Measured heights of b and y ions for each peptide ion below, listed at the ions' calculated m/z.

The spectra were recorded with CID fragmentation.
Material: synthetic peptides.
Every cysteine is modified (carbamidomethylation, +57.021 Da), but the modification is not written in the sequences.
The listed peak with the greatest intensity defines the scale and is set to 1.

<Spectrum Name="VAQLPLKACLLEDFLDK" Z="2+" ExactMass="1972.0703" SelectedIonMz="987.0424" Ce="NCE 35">
<m_z>1826.972 1711.945 1674.913 1598.861 1561.829 1464.777 1451.793 1351.693 1336.766 1223.598 1207.723 1152.561 1094.639 992.530 937.508 913.990 901.990 879.446 856.476 837.960 821.524 799.934 781.418 766.362 750.487 732.892 726.400 676.350 668.886 637.319 622.392 604.365 522.292 509.308 491.281 412.255 375.224 299.171</m_z>
<h>0.12 0.09 0.05 0.05 1.00 0.06 0.27 0.14 0.10 0.37 0.08 0.17 0.06 0.02 0.10 0.04 0.07 0.09 0.02 0.17 0.09 0.01 0.31 0.09 0.04 0.03 0.05 0.04 0.01 0.11 0.04 0.01 0.16 0.02 0.02 0.05 0.03 0.05</h>
<ann>"b16" "b15" "y14" "b14" "y13" "y12" "b13" "y11" "b12" "y10" "b11" "y9" "b10" "y8" "y16²⁺" "b16²⁺" "y15²⁺" "y7" "b15²⁺" "y14²⁺" "b8" "b14²⁺" "y13²⁺" "y6" "b7" "y12²⁺" "b13²⁺" "y11²⁺" "b12²⁺" "y5" "b6" "b11²⁺" "y4" "b5" "b9²⁺" "b4" "y3" "b3"</ann>
</Spectrum>

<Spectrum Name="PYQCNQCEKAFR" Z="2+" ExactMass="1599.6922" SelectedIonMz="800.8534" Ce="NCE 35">
<m_z>1503.647 1426.588 1340.583 1279.519 1212.525 1208.482 1080.387 1052.494 951.345 938.451 810.393 791.314 752.327 713.798 670.795 663.255 650.362 640.263 606.766 549.213 526.751 521.319 393.224 389.182 322.187 261.123</m_z>
<h>0.04 0.20 0.25 0.13 0.89 0.18 0.15 0.60 0.04 0.31 0.45 0.20 1.00 0.02 0.64 0.65 0.24 0.04 0.15 0.09 0.05 0.62 0.44 0.25 0.24 0.11</h>
<ann>"y11" "b11" "y10" "b10" "y9" "b9" "b8" "y8" "b7" "y7" "y6" "b6" "y11²⁺" "b11²⁺" "y10²⁺" "b5" "y5" "b10²⁺" "y9²⁺" "b4" "y8²⁺" "y4" "y3" "b3" "y2" "b2"</ann>
</Spectrum>

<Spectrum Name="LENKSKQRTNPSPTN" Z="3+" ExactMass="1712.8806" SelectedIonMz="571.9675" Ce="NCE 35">
<m_z>800.906 791.421 740.897 736.384 692.371 648.855 615.315 600.328 543.307 515.246 492.783 485.272 331.161 243.134 234.108</m_z>
<h>0.03 1.00 0.09 0.10 1.00 0.03 0.01 0.12 0.02 0.02 0.01 0.08 0.11 0.03 0.02</h>
<ann>"y14²⁺" "b14²⁺" "b13²⁺" "y13²⁺" "b12²⁺" "b11²⁺" "y11²⁺" "b10²⁺" "b9²⁺" "y5" "b8²⁺" "b4" "y3" "b2" "y2"</ann>
</Spectrum>

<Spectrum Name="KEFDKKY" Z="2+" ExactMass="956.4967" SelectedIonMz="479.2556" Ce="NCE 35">
<m_z>829.409 776.430 700.366 648.335 553.298 520.240 438.271 415.208 405.213 388.719 310.176 258.145 182.081</m_z>
<h>0.32 0.14 0.26 0.48 0.03 0.62 0.64 0.02 0.17 1.00 0.28 0.04 0.08</h>
<ann>"y6" "b6" "y5" "b5" "y4" "b4" "y3" "y6²⁺" "b3" "b6²⁺" "y2" "b2" "y1"</ann>
</Spectrum>

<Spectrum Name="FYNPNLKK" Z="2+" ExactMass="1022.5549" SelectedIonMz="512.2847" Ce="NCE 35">
<m_z>877.457 876.494 749.362 713.430 599.388 502.335 439.232 425.182 388.292 357.219 311.139 300.197 275.208 147.113</m_z>
<h>0.07 0.09 0.07 1.00 0.77 0.10 0.19 0.16 0.02 0.08 0.27 0.01 0.03 0.01</h>
<ann>"b7" "y7" "b6" "y6" "y5" "y4" "b7²⁺" "b3" "y3" "y6²⁺" "b2" "y5²⁺" "y2" "y1"</ann>
</Spectrum>

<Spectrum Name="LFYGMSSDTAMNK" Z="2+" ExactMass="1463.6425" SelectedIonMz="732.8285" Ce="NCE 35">
<m_z>1318.544 1204.497 1073.461 1041.434 1002.424 984.412 901.376 853.372 786.349 766.340 699.317 679.308 676.286 612.285 564.281 492.710 481.245 463.233 424.223 392.196 261.156</m_z>
<h>0.06 1.00 0.13 0.73 0.07 0.29 0.08 0.90 0.04 0.36 0.12 0.18 0.19 0.29 0.14 0.02 0.07 0.12 0.08 0.10 0.25</h>
<ann>"b12" "y11" "b10" "y10" "b9" "y9" "b8" "y8" "b7" "y7" "b6" "y6" "y12²⁺" "b5" "y5" "y9²⁺" "b4" "y4" "b3" "y3" "y2"</ann>
</Spectrum>

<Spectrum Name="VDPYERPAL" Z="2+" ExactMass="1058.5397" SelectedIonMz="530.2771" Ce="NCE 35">
<m_z>928.452 845.452 760.362 604.261 585.336 480.743 464.730 456.293 429.211 423.229 374.703 215.103 203.139</m_z>
<h>0.03 0.08 0.02 0.01 0.02 0.09 0.19 0.05 0.02 1.00 0.01 0.02 0.01</h>
<ann>"b8" "y7" "b6" "b5" "y5" "y8²⁺" "b8²⁺" "y4" "b7²⁺" "y7²⁺" "y6²⁺" "b2" "y2"</ann>
</Spectrum>

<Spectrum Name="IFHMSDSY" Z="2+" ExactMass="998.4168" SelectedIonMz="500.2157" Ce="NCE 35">
<m_z>886.340 818.350 739.272 731.318 616.291 602.213 529.259 471.172 443.674 409.679 398.219 384.140 366.163 269.113 261.160 182.081</m_z>
<h>0.05 1.00 0.06 0.34 0.10 0.07 0.09 0.05 0.06 0.12 0.11 0.04 0.04 0.31 0.02 0.63</h>
<ann>"y7" "b7" "y6" "b6" "b5" "y5" "b4" "y4" "y7²⁺" "b7²⁺" "b3" "y3" "b6²⁺" "y2" "b2" "y1"</ann>
</Spectrum>

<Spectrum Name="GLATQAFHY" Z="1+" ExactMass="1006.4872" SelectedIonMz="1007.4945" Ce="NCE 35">
<m_z>837.389 826.421 766.352 689.362 665.304 542.293 537.246 471.256 466.208 319.140</m_z>
<h>0.11 1.00 0.14 0.09 0.04 0.03 0.11 0.01 0.13 0.09</h>
<ann>"y7" "b8" "y6" "b7" "y5" "b6" "y4" "b5" "y3" "y2"</ann>
</Spectrum>